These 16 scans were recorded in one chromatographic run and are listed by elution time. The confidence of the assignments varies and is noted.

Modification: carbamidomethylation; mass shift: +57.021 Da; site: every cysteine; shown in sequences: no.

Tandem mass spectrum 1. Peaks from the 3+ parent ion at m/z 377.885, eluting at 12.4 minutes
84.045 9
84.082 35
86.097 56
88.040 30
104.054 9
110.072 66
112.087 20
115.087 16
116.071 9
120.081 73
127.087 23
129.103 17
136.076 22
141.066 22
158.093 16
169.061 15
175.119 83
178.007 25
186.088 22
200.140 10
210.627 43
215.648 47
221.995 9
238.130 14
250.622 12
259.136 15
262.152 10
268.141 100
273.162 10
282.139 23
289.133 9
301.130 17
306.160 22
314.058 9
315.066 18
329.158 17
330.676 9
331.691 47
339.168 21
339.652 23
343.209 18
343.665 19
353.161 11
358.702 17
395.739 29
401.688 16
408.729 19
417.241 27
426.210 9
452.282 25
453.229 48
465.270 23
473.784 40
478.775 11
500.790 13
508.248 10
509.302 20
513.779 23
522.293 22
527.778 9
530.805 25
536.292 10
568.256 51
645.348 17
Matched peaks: 175.119 = y1, 343.209 = y3, 331.691 = y5++, 417.241 = y6++, 473.784 = y7++, 530.805 = y8++, 186.088 = b2, 645.348 = y5-NH3, 408.729 = y6-NH3++, 465.270 = y7-NH3++, 522.293 = y8-NH3++, 169.061 = b2-NH3, 158.093 = a2, 86.097 = immonium L/I, 112.087 = immonium R-NH3, 136.076 = immonium Y
Sequence: ANIK[Carbamyl]YRPAR, probable
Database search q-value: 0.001
Residues the ladder does not order: Y5-R6, P7-A8

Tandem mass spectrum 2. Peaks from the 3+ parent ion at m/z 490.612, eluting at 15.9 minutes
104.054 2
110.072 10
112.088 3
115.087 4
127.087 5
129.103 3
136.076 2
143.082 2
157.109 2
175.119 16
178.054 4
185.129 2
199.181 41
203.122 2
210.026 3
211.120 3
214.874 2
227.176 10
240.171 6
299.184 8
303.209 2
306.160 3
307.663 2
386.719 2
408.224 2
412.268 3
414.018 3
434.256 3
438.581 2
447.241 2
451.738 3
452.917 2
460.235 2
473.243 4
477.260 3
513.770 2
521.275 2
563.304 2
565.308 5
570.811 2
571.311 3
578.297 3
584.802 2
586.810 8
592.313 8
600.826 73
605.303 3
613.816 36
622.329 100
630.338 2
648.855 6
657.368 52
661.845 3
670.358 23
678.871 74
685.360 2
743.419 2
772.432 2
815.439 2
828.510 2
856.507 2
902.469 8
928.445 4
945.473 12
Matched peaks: 175.119 = y1, 306.160 = y2, 477.260 = y3, 307.663 = y4++, 685.360 = y5, 945.473 = y7, 473.243 = y7++, 586.810 = y9++, 622.329 = y10++, 678.871 = y11++, 452.917 = y11+++, 227.176 = b2, 856.507 = b8, 157.109 = y1-H2O, 460.235 = y3-NH3, 928.445 = y7-NH3, 578.297 = y9-NH3++, 613.816 = y10-NH3++, 670.358 = y11-NH3++, 199.181 = a2, 828.510 = a8, 115.087 = internal AA-CO, 143.082 = internal AA, 185.129 = internal LA, 299.184 = internal AAR, 412.268 = internal LAAR, 104.054 = immonium M, 110.072 = immonium H, 112.088 = immonium R-NH3, 136.076 = immonium Y
Sequence: ILAARPYAHK[Carbamyl]MR, probable
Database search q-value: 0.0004
Residues the ladder does not order: A4-R5, P6-Y7

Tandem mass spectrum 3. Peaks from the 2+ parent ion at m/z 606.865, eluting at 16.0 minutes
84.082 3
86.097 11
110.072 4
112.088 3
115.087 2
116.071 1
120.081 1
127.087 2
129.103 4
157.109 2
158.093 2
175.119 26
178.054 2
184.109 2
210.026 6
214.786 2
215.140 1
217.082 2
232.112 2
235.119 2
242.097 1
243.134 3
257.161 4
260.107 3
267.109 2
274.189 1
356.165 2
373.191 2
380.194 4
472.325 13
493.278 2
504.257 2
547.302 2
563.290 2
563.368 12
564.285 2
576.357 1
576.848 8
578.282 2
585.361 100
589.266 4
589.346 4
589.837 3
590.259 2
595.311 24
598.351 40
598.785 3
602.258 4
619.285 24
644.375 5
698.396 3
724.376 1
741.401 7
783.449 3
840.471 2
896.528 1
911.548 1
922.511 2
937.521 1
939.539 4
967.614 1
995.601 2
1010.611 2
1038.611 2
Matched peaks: 175.119 = y1, 274.189 = y2, 472.325 = y4, 644.375 = y6, 741.401 = b7, 840.471 = b8, 939.539 = b9, 1038.611 = b10, 157.109 = y1-H2O, 158.093 = y1-NH3, 783.449 = y7-NH3, 911.548 = y8-NH3, 724.376 = b7-NH3, 922.511 = b9-NH3, 257.161 = a3, 1010.611 = a10, 598.351 = parent-NH3++, 84.082 = immonium K-NH3, 86.097 = immonium L/I, 112.088 = immonium R-NH3
Sequence: [Carbamyl]-AGLKRGDVVVR, uncertain; or AGLK[Carbamyl]RGDVVVR, outside chance
Too few site-determining ions to place the modification firmly.

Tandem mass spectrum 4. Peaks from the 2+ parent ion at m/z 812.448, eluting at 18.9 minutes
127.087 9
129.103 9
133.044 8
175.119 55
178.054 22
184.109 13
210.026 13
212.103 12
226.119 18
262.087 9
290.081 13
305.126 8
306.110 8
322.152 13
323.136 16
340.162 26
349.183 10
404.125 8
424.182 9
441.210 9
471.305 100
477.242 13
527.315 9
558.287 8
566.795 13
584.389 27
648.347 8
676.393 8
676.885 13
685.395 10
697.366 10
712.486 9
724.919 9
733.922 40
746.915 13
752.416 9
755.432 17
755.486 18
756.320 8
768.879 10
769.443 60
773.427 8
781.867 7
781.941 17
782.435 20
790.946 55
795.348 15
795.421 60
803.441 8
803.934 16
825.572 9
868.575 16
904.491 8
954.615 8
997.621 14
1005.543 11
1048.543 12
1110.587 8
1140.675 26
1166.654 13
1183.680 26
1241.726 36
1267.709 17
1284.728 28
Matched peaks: 175.119 = y1, 471.305 = y4, 584.389 = y5, 755.486 = y6, 868.575 = y7, 997.621 = y8, 1183.680 = y10, 1284.728 = y11, 755.432 = y13++, 212.103 = b2, 340.162 = b3, 441.210 = b4, 756.320 = b7, 1166.654 = y10-NH3, 1267.709 = y11-NH3, 746.915 = y13-NH3++, 322.152 = b3-H2O, 323.136 = b3-NH3, 424.182 = b4-NH3, 184.109 = a2, 803.441 = parent-H2O++, 803.934 = parent-NH3++, 226.119 = internal PQ
Sequence: NPQTGEEIK[Carbamyl]IPAKR, probable
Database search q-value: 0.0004
Residues the ladder does not order: G5-E6, P11-K13

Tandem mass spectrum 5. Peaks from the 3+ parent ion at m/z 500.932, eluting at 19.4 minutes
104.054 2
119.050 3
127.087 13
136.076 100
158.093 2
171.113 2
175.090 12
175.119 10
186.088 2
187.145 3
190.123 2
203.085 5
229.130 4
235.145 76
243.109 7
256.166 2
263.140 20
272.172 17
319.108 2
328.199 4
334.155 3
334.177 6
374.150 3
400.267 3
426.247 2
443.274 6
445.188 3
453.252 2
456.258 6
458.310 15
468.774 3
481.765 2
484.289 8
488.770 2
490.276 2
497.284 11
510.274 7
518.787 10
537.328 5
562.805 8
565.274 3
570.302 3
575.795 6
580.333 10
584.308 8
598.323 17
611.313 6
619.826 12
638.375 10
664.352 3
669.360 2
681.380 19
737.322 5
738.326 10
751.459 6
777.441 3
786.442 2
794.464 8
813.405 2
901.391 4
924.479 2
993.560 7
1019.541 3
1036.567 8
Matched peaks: 175.119 = y1, 272.172 = y2, 443.274 = y3, 580.333 = y4, 681.380 = y5, 794.464 = y6, 490.276 = y8++, 1036.567 = y9, 518.787 = y9++, 584.308 = y10++, 619.826 = y11++, 669.360 = y12++, 263.140 = b2, 334.177 = b3, 158.093 = y1-NH3, 426.247 = y3-NH3, 664.352 = y5-NH3, 777.441 = y6-NH3, 453.252 = y7-NH3++, 481.765 = y8-NH3++, 1019.541 = y9-NH3, 510.274 = y9-NH3++, 575.795 = y10-NH3++, 611.313 = y11-NH3++, 235.145 = a2, 171.113 = internal VA, 175.090 = internal AM-CO, 186.088 = internal GQ, 203.085 = internal AM, 243.109 = internal GGQ, 374.150 = internal MGGQ, 104.054 = immonium M, 136.076 = immonium Y
Sequence: YVAMGGQITHK[Carbamyl]PR, probable
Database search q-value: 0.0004
Residues the ladder does not order: G6-Q7

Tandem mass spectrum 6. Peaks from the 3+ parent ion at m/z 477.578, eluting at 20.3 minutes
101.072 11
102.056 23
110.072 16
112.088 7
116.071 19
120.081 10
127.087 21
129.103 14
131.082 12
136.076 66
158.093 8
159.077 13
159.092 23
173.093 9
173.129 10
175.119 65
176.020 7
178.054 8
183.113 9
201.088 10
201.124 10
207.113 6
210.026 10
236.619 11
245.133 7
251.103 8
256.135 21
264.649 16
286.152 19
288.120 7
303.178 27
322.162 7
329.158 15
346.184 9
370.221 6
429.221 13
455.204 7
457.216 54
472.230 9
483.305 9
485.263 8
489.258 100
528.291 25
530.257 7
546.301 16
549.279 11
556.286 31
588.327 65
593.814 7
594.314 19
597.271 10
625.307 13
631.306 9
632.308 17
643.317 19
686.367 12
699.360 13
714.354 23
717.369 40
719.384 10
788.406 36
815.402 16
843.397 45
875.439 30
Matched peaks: 175.119 = y1, 303.178 = y2, 489.258 = y3, 245.133 = y3++, 588.327 = y4, 717.369 = y5, 788.406 = y6, 875.439 = y7, 329.158 = b3, 457.216 = b4, 556.286 = b5, 643.317 = b6, 322.162 = b6++, 714.354 = b7, 843.397 = b8, 158.093 = y1-NH3, 286.152 = y2-NH3, 472.230 = y3-NH3, 236.619 = y3-NH3++, 699.360 = y5-H2O, 429.221 = y7-H2O++, 625.307 = b6-H2O, 528.291 = a5, 815.402 = a8, 131.082 = internal SA-CO, 159.077 = internal SA, 173.093 = internal AE-CO, 201.088 = internal AE, 288.120 = internal SAE, 101.072 = immonium Q, 102.056 = immonium E, 112.088 = immonium R-NH3, 159.092 = immonium W
Sequence: GRDQVSAEVWQR, secure
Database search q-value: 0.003
Residues the ladder does not order: G1-D3

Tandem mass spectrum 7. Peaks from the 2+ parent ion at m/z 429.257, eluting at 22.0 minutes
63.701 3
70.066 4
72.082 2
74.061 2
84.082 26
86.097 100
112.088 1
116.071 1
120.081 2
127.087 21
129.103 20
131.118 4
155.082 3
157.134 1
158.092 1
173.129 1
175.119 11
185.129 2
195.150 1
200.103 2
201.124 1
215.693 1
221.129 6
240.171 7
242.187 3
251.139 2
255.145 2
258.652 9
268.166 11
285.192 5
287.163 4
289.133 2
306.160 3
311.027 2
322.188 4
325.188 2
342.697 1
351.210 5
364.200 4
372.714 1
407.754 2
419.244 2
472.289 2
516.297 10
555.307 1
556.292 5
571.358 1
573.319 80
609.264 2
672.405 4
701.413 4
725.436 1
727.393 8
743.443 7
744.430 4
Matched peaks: 175.119 = y1, 306.160 = y2, 419.244 = y3, 516.297 = y4, 258.652 = y4++, 573.319 = y5, 287.163 = y5++, 372.714 = y6++, 285.192 = b2, 158.092 = y1-NH3, 289.133 = y2-NH3, 556.292 = y5-NH3, 727.393 = y6-NH3, 364.200 = y6-NH3++, 268.166 = b2-NH3, 325.188 = b3-NH3, 127.087 = internal GP-CO, 155.082 = internal GP, 70.066 = immonium P, 86.097 = immonium L/I, 112.088 = immonium R-NH3
Sequence: LK[Carbamyl]GPLMR, favoured; or [Carbamyl]-LKGPLMR, outside chance
Too few site-determining ions to place the modification firmly.

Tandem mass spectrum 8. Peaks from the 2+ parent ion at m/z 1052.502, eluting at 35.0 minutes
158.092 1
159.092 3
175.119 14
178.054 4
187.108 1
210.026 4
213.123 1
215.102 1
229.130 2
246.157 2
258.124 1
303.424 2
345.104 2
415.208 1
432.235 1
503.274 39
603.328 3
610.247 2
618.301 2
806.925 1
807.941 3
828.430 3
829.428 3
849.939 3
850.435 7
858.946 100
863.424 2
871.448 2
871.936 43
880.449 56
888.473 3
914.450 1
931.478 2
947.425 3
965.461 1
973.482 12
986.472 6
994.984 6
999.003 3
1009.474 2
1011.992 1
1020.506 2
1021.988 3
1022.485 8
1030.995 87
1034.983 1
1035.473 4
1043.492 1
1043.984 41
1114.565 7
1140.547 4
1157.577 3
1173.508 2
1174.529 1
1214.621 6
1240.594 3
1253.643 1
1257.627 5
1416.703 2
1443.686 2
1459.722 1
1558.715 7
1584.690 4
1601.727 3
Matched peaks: 175.119 = y1, 246.157 = y2, 432.235 = y3, 503.274 = y4, 618.301 = y5, 931.478 = y8, 1157.577 = y10, 880.449 = y15++, 994.984 = y17++, 345.104 = b3, 947.425 = b8, 1601.727 = b14, 158.092 = y1-NH3, 229.130 = y2-NH3, 415.208 = y3-NH3, 914.450 = y8-NH3, 1140.547 = y10-NH3, 1459.722 = y12-NH3, 871.448 = y15-H2O++, 871.936 = y15-NH3++, 986.472 = y17-NH3++, 610.247 = b6-H2O, 1584.690 = b14-NH3, 1043.492 = parent-H2O++, 1043.984 = parent-NH3++, 187.108 = internal SV, 258.124 = internal AW, 603.328 = internal PSVYR, 159.092 = immonium W
Sequence: DNDPSVYRPEAAK[Carbamyl]DAWAR, probable
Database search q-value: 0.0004
Residues the ladder does not order: N2-D3, P4-R8, P9-E10, A11-K13

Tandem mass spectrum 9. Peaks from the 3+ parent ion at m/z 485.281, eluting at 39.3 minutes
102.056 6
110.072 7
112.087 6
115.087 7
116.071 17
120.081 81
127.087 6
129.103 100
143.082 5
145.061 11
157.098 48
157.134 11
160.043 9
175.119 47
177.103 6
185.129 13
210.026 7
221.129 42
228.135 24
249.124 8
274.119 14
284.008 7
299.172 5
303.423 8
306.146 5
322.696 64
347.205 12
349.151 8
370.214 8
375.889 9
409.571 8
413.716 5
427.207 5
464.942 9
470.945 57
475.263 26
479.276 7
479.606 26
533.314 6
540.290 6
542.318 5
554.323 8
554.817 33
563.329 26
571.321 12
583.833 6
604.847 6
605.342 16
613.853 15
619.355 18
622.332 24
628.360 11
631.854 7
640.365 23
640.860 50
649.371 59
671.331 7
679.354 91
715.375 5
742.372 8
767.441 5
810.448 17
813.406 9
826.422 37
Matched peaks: 175.119 = y1, 322.696 = y5++, 563.329 = y9++, 375.889 = y9+++, 613.853 = y10++, 409.571 = y10+++, 649.371 = y11++, 157.098 = b1, 228.135 = b2, 810.448 = b7, 640.365 = b11++, 554.323 = y9-H2O++, 554.817 = y9-NH3++, 604.847 = y10-H2O++, 605.342 = y10-NH3++, 640.860 = y11-NH3++, 631.854 = b11-NH3++, 129.103 = a1, 479.276 = parent-H2O+++, 479.606 = parent-NH3+++, 157.134 = internal AL-CO, 185.129 = internal AL, 102.056 = immonium E, 112.087 = immonium R-NH3
Sequence: [Carbamyl]-IATPLRDALRER, outside chance

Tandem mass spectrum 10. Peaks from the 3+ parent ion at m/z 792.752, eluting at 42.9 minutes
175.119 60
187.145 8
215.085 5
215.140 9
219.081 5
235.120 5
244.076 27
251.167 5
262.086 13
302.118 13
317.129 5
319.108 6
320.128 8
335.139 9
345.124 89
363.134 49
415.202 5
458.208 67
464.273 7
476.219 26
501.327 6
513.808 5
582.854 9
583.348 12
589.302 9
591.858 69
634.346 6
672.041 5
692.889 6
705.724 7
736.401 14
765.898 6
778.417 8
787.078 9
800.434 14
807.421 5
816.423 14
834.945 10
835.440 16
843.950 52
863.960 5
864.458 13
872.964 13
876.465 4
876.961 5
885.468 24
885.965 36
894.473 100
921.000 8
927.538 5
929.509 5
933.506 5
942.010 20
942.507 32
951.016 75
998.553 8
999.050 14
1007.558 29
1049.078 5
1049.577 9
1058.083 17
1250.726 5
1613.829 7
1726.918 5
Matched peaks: 175.119 = y1, 501.327 = y4, 251.167 = y4++, 927.538 = y8, 464.273 = y8++, 591.858 = y10++, 692.889 = y12++, 736.401 = y13++, 800.434 = y14++, 843.950 = y15++, 894.473 = y16++, 951.016 = y17++, 1007.558 = y18++, 672.041 = y18+++, 1058.083 = y19++, 705.724 = y19+++, 262.086 = b2, 363.134 = b3, 476.219 = b4, 589.302 = b5, 582.854 = y10-H2O++, 583.348 = y10-NH3++, 834.945 = y15-H2O++, 835.440 = y15-NH3++, 885.468 = y16-H2O++, 885.965 = y16-NH3++, 942.010 = y17-H2O++, 942.507 = y17-NH3++, 998.553 = y18-H2O++, 999.050 = y18-NH3++, 1049.078 = y19-H2O++, 1049.577 = y19-NH3++, 244.076 = b2-H2O, 345.124 = b3-H2O, 458.208 = b4-H2O, 335.139 = a3, 787.078 = parent-NH3+++, 187.145 = internal TL-CO, 215.140 = internal TL
Sequence: [Carbamyl]-SMTLLTSQSSDVRPLSEGIRR, probable
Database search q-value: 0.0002
Residues the ladder does not order: S1-M2, S10-D11, V12-R13, P14-E17, G18-R20

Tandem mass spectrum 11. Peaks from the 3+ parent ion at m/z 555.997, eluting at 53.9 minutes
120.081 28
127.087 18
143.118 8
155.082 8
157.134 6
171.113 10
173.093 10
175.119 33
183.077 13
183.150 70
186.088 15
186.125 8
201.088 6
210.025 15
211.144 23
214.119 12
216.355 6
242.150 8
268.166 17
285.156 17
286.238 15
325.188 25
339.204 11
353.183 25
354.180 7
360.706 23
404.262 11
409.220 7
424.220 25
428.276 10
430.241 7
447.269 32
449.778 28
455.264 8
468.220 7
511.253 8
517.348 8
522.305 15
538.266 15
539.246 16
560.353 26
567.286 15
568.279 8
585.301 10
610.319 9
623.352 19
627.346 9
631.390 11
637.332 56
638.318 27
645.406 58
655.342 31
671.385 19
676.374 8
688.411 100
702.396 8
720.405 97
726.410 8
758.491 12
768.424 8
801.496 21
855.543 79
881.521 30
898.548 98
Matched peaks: 175.119 = y1, 447.269 = y3, 560.353 = y4, 631.390 = y5, 688.411 = y6, 801.496 = y7, 898.548 = y8, 449.778 = y8++, 201.088 = b2, 655.342 = b7, 768.424 = b8, 430.241 = y3-NH3, 671.385 = y6-NH3, 881.521 = y8-NH3, 183.077 = b2-H2O, 353.183 = b4-H2O, 424.220 = b5-H2O, 538.266 = b6-H2O, 539.246 = b6-NH3, 637.332 = b7-H2O, 638.318 = b7-NH3, 173.093 = a2, 627.346 = a7, 143.118 = internal GL-CO, 171.113 = internal GL, 183.150 = internal LP-CO, 186.088 = internal AN, 186.125 = internal NV-CO, 211.144 = internal LP, 214.119 = internal NV, 242.150 = internal AGL, 268.166 = internal PIG, 285.156 = internal ANV, 339.204 = internal PIGA
Sequence: EAGLANVLPIGAITK[Carbamyl]R, probable
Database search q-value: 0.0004
Residues the ladder does not order: E1-A2, G3-V7, T14-K15

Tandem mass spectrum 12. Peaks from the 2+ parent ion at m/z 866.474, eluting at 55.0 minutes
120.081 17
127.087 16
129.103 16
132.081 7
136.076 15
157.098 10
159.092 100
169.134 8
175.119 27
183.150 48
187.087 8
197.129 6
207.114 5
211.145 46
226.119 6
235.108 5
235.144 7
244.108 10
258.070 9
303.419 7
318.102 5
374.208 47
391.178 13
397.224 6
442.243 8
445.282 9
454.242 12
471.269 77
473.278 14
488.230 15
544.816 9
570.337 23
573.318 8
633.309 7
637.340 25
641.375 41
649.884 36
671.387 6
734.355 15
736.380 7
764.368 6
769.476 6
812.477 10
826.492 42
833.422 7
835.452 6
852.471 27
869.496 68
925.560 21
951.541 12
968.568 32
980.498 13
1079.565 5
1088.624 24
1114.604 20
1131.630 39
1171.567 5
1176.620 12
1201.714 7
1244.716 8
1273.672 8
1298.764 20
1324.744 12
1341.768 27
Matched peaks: 175.119 = y1, 471.269 = y5, 570.337 = y6, 641.375 = y7, 812.477 = y8, 869.496 = y9, 968.568 = y10, 1131.630 = y11, 1244.716 = y12, 1341.768 = y13, 671.387 = y13++, 391.178 = b3, 488.230 = b4, 454.242 = y5-NH3, 852.471 = y9-NH3, 951.541 = y10-NH3, 1114.604 = y11-NH3, 1324.744 = y13-NH3, 187.087 = b2-H2O, 129.103 = internal VG-CO, 157.098 = internal VG, 169.134 = internal VP-CO, 183.150 = internal PI-CO, 197.129 = internal VP, 211.145 = internal PI, 226.119 = internal PAG, 244.108 = internal GW, 374.208 = internal PIY, 397.224 = internal WPI, 473.278 = internal PIYV, 120.081 = immonium F, 136.076 = immonium Y, 159.092 = immonium W
Sequence: FGWPIYVGK[Carbamyl]AVPAGAR, probable
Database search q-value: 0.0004
Residues the ladder does not order: F1-W3, P12-A15

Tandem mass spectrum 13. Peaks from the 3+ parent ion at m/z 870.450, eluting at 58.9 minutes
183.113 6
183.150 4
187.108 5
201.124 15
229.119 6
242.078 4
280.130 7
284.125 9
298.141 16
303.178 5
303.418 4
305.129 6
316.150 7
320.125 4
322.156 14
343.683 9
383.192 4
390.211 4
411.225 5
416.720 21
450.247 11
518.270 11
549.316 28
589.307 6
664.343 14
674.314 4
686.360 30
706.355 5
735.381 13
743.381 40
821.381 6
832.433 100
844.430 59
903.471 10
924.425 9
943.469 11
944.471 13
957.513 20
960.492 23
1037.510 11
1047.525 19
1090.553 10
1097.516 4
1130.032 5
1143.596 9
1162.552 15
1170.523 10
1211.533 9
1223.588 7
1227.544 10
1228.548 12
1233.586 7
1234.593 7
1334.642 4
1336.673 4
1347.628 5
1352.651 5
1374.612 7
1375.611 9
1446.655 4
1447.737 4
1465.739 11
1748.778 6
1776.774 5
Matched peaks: 390.211 = y4, 518.270 = y6, 589.307 = y7, 686.360 = y8, 343.683 = y8++, 743.381 = y9, 844.430 = y10, 957.513 = y11, 1143.596 = y12, 1090.553 = y22++, 229.119 = b2, 316.150 = b3, 1352.651 = b13, 1465.739 = b14, 298.141 = b3-H2O, 411.225 = b4-H2O, 1334.642 = b13-H2O, 1447.737 = b14-H2O, 201.124 = a2
Sequence: EVSLPLATSHAMDLWITGPAGAGSAR isolated at M+1, probable
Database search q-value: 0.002
Residues the ladder does not order: E1-V2, P5-D13, G21-A22, G23-R26

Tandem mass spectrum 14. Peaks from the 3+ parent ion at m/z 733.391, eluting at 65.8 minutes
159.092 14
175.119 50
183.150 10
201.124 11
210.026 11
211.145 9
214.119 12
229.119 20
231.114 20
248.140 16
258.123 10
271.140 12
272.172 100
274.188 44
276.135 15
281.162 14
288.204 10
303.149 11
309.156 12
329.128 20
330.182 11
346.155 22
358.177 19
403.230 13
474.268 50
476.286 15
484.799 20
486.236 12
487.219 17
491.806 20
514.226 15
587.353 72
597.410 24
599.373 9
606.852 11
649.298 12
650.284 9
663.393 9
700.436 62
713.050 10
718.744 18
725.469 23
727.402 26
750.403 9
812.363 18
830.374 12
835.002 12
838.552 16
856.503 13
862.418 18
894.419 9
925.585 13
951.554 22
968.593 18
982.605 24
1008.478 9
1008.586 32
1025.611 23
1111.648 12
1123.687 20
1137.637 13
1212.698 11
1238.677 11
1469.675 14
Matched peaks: none made
Sequence: unidentified

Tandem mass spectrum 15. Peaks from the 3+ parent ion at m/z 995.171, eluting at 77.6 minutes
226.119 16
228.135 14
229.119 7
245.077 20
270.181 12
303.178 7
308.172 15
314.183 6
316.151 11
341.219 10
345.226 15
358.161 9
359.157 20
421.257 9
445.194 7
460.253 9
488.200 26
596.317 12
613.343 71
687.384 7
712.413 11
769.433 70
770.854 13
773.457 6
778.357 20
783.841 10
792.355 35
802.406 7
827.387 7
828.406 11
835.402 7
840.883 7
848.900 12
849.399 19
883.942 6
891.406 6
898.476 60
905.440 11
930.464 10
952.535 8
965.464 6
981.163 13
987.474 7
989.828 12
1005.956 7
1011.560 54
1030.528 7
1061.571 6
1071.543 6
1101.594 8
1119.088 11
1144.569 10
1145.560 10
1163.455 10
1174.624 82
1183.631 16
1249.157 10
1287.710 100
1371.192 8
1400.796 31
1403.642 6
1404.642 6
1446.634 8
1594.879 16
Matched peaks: 303.178 = y2, 613.343 = y5, 712.413 = y6, 769.433 = y7, 898.476 = y8, 1011.560 = y9, 1174.624 = y10, 1287.710 = y11, 1400.796 = y12, 1594.879 = y14, 1061.571 = y19++, 1119.088 = y20++, 359.157 = b3, 488.200 = b4, 1163.455 = b10, 1446.634 = b13, 792.355 = b14++, 848.900 = b15++, 905.440 = b16++, 596.317 = y5-NH3, 226.119 = b2-H2O, 783.841 = b14-NH3++, 228.135 = internal VQ, 229.119 = internal ID, 245.077 = internal DE, 308.172 = internal IGH, 358.161 = internal IDE, 421.257 = internal LIGH, 849.399 = b15++ 13C
Sequence: [Carbamyl]-SIDEMKDADDLIGHILYLEGVPNVQR, probable
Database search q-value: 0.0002
Residues the ladder does not order: S1-D3, M5-K6, A8-D10, P22-V24, Q25-R26

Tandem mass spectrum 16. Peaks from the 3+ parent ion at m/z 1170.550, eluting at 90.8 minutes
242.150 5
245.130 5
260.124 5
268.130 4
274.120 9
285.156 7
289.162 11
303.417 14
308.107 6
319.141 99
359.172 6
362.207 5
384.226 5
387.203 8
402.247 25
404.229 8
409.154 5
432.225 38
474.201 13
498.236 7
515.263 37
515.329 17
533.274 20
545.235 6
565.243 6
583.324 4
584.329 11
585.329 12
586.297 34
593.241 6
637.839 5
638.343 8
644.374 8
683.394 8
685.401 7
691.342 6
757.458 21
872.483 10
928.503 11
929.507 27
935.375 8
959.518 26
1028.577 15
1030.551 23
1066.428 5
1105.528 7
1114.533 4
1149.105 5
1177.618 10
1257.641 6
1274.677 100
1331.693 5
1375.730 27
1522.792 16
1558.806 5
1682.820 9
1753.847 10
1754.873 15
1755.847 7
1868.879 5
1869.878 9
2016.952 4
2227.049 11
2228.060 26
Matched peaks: 289.162 = y2, 402.247 = y3, 515.329 = y4, 644.374 = y5, 757.458 = y6, 872.483 = y7, 959.518 = y8, 1030.551 = y9, 1177.618 = y10, 1274.677 = y11, 637.839 = y11++, 1375.730 = y12, 1522.792 = y13, 1682.820 = y14, 1753.847 = y15, 1868.879 = y16, 2227.049 = y19, 319.141 = b2, 432.225 = b3, 533.274 = b4, 691.342 = b6, 1257.641 = y11-NH3, 1105.528 = y19-NH3++, 515.263 = b4-H2O, 586.297 = b5-H2O, 404.229 = a3, 245.130 = internal FP, 260.124 = internal TAS, 308.107 = internal CF, 359.172 = internal FPN, 362.207 = internal FIT, 409.154 = internal CFT, 474.201 = internal PNFD, 545.235 = internal PNFDA, 593.241 = internal PTSCF, 638.343 = y11++ 13C, 1869.878 = y16 13C, 2228.060 = y19 13C
Sequence: [Carbamyl]-QFITASPTSCFPNFDACFTPFASDLEILNR, probable
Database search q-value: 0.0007
Residues the ladder does not order: Q1-F2, A5-S6, P7-F11, P12-F14, N29-R30

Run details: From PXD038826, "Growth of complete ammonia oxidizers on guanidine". The sample originates from Candidatus Nitrospira inopinata. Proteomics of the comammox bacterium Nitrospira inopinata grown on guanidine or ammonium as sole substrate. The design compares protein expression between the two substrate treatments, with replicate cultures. For digestion, trypsin was used. The instrument in this experiment was Q Exactive HF; ions were fragmented by HCD.